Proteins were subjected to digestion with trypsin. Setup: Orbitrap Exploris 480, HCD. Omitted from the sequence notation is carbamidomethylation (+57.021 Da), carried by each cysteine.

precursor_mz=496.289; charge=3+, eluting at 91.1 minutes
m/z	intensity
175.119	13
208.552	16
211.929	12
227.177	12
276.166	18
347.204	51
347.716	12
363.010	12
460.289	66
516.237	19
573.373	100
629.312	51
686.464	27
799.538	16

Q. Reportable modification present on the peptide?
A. None.

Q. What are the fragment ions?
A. 175.12 is y1 +R | 276.17 is y2 +T | 347.20 is y3 +A | 460.29 is y4 +L | 573.37 is y5 +I | 686.46 is y6 +I | 799.54 is y7 +I | 227.18 is internal II | 629.31 is internal PTSTEI

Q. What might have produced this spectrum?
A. TAPTSTEIIILATR
Estimated probability: 99%